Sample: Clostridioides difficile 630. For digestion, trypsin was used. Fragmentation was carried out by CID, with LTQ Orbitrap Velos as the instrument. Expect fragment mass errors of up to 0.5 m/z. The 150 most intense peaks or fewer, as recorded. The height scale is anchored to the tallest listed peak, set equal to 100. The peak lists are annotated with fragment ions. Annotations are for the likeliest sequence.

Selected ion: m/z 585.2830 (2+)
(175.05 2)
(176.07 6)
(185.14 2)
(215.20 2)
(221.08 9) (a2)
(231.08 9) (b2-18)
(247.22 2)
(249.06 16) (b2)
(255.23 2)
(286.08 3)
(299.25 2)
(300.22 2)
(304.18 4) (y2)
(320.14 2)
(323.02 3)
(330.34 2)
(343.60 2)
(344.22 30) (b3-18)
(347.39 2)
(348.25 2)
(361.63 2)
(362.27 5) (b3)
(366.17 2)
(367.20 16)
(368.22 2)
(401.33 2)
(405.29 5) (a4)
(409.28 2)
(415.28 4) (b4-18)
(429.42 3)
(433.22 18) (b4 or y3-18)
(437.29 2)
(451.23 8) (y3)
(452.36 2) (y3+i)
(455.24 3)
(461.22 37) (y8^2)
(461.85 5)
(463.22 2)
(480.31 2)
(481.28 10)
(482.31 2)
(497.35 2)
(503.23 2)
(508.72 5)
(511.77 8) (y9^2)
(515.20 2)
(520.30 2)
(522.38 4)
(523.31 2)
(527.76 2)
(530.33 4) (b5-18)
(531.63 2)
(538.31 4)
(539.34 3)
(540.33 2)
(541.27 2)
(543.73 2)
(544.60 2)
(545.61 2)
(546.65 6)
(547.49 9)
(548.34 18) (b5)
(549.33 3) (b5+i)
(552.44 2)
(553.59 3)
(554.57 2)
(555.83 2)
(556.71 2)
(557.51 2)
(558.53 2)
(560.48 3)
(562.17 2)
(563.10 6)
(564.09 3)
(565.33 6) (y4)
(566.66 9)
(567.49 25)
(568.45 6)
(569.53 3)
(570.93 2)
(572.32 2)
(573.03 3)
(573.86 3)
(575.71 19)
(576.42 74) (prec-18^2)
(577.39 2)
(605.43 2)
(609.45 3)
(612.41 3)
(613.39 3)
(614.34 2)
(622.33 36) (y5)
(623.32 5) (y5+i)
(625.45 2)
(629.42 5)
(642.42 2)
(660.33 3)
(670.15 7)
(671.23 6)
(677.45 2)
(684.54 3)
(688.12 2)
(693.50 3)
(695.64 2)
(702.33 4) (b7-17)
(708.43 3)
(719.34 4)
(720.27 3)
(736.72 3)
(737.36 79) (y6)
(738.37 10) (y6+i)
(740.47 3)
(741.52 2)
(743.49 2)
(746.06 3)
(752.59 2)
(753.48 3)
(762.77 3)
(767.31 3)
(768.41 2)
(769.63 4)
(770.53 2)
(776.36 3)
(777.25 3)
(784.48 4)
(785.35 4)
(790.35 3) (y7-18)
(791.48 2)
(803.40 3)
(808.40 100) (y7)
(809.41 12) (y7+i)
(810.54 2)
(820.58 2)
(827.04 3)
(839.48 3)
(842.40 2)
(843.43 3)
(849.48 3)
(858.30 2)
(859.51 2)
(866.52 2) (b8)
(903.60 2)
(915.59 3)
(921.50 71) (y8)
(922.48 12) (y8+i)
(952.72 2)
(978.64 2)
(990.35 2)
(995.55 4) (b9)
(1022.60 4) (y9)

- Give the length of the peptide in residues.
  Peptide length = 10 residues.

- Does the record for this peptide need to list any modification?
  No modifications to list.

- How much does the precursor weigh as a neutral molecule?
  Evaluating 2 × (m/z − 1.00728) gives 1168.551 Da.

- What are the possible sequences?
  FTIADGNFER (almost certain, 99%)

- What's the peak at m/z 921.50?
  m/z 921.50 is labelled y8, which refers to the last 8 residues (IADGNFER), charge 1+.

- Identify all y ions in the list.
  y2, y3, y4, y5, y6, y7, y8 and y9.

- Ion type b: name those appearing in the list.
  b2, b3, b5, b8 and b9.